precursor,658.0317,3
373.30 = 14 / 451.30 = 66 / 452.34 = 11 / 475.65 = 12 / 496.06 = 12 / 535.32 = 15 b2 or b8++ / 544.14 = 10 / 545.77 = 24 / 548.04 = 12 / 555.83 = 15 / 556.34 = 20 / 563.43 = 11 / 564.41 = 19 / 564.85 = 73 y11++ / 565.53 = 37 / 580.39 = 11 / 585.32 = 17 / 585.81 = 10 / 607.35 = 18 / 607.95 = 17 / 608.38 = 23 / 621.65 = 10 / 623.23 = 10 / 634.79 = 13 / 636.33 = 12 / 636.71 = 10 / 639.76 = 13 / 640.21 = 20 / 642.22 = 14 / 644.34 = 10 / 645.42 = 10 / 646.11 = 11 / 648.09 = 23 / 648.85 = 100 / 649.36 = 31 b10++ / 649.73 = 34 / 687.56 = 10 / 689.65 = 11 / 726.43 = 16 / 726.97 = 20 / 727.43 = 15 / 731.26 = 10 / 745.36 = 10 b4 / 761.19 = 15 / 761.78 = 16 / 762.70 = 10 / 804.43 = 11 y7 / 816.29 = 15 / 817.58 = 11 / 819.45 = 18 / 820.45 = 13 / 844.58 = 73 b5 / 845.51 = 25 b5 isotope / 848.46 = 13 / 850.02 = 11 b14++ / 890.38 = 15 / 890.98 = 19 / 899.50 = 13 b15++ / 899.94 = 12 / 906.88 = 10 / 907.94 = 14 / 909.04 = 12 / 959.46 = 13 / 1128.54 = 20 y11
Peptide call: (tmtpro)-VMIPVPAGVEDGQTVR (fairly confident)
PTMs: a TMTpro tag on the N-terminus; Elemental formula: C80[13C]7H147N21[15N]2O26S; Monoisotopic mass: 1971.0784 Da; Bond coverage: 6 of 15; Protein: DnaJ homolog subfamily A member 3, mitochondrial (DNAJA3, Q96EY1); Residues: 304-319; Species: Homo sapiens; Measured neutral mass: 1971.073 Da; Residues whose order the peaks leave open: V1-P4, P6-V9, D11-T14

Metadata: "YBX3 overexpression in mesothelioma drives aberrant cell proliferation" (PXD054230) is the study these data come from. The sample under study is from Homo sapiens. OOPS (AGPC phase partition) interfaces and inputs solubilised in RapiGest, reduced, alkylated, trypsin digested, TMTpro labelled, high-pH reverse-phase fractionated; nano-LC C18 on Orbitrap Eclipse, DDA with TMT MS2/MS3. Sample conditions: material: cultured cells; mixed conditions: mesothelioma patient-derived cell lines 7T, 8T, 13T and healthy primary control cells. The protein sample was treated with trypsin for digestion. How were the ions fragmented? By CID. Fragments were measured at unit resolution, so match them within 0.5 m/z.